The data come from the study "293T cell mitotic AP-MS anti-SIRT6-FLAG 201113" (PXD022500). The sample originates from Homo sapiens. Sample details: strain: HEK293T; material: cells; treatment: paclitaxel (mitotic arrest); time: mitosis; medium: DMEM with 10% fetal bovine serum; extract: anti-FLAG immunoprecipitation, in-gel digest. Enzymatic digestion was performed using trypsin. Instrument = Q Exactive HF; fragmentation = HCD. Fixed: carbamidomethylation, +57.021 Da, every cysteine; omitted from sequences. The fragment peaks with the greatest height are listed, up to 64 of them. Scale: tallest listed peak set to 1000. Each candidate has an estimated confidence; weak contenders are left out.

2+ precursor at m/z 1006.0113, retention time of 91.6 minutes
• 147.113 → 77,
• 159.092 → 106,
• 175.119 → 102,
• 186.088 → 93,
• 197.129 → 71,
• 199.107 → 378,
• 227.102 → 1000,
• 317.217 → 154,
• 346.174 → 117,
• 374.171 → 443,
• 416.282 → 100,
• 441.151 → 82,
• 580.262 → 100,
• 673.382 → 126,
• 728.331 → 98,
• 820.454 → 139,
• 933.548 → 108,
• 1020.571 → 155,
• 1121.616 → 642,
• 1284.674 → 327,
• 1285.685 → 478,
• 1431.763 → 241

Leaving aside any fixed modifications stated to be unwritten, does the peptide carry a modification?
Yes. On the peptide: cyclisation to pyroglutamate on the N-terminus.

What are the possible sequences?
1) [Gln->pyro-Glu]-QLEPEFYTSLFQEVGLK	99%

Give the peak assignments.
147.113 (y(1) +K); 317.217 (y(3) +GL); 416.282 (y(4) +V); 673.382 (y(6) +QE); 820.454 (y(7) +F); 933.548 (y(8) +L); 1020.571 (y(9) +S); 1121.616 (y(10) +T); 1284.674 (y(11) +Y); 1431.763 (y(12) +F); 580.262 (b(5)); 197.129 (a(2)); 199.107 (internal EP-CO); 227.102 (internal EP); 374.171 (internal PEF); 1285.685 (y(11) 13C)

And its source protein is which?
Ral GTPase-activating protein subunit beta (RALGAPB, Q86X10), residues 1474 to 1490.

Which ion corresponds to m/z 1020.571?
The signal at m/z 1020.571 corresponds to y(9), namely the last 9 residues (SLFQEVGLK), charge 1+.